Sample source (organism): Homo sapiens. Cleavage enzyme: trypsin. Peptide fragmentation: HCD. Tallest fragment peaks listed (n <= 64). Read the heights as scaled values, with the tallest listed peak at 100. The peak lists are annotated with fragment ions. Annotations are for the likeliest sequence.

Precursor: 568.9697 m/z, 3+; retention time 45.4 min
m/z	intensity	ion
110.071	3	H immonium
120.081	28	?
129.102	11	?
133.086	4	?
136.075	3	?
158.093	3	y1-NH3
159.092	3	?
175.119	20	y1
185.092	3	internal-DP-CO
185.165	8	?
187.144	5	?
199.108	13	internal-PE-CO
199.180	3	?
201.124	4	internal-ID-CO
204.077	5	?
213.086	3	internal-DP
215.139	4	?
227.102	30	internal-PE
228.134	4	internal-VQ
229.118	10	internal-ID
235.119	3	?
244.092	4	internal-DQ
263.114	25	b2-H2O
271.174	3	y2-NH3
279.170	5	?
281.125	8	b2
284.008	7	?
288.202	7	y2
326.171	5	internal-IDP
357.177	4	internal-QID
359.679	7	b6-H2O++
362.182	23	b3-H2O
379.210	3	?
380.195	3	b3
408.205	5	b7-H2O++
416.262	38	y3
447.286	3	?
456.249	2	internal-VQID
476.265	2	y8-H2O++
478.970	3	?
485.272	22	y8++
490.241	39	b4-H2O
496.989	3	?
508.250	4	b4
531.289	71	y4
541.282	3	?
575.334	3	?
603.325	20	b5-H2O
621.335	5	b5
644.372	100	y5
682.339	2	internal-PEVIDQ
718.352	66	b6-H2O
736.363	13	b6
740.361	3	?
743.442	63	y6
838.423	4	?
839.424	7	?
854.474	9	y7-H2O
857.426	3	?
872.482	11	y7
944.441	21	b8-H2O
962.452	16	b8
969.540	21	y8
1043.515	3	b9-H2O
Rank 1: [+42.0106]-THVQIDPEVIDQLR 99%
Theoretical neutral mass: 1703.8842 Da
Precursor error: +1.8 ppm
Backbone bonds with an ion: 12 of 13
Protein match: Heparan sulfate glucosamine 3-O-sulfotransferase 2 (HS3ST2, Q9Y278)
Taxon: Homo sapiens
Measured neutral mass: 1703.887 Da